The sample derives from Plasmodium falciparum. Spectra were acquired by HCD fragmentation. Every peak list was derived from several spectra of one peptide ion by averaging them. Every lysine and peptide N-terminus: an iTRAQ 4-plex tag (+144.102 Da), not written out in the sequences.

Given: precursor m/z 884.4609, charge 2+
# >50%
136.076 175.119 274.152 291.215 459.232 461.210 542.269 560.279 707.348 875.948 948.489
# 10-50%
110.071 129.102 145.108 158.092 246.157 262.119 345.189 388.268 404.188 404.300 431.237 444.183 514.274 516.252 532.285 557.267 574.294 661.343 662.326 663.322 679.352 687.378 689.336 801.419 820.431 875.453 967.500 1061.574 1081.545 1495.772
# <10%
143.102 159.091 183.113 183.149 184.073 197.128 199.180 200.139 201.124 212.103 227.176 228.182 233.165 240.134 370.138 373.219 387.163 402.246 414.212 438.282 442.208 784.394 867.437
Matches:
1) EANTFLFNILGNDR	confident, 99%
Molecular formula: C76[13C]3H122N21[15N]O24
Order not shown by the fragments: N12-D13
Fragment ions:
m/z 542.27: b4-H2O
m/z 459.23: b3
m/z 948.49: y8
m/z 175.12: y1
m/z 461.21: y4
m/z 707.35: b5
m/z 560.28: b4
m/z 875.95: precursor-NH3++
m/z 274.15: b1
m/z 1061.57: y9
m/z 574.29: y5
m/z 801.42: y7
m/z 145.11: whole tag
m/z 820.43: b6
m/z 689.34: b5-H2O
m/z 345.19: b2
m/z 246.16: a1
m/z 687.38: y6
m/z 679.35: a5
m/z 875.45: precursor-H2O++
m/z 431.24: a3
m/z 532.29: a4
m/z 158.09: y1-NH3
m/z 557.27: y5-NH3
m/z 1081.55: b8
m/z 404.19: y3
m/z 967.50: b7
m/z 444.18: y4-NH3
m/z 262.12: int(FN)
m/z 784.39: y7-NH3
m/z 387.16: y3-NH3
m/z 442.21: b3-NH3
m/z 199.18: int(IL-CO)
m/z 227.18: int(IL)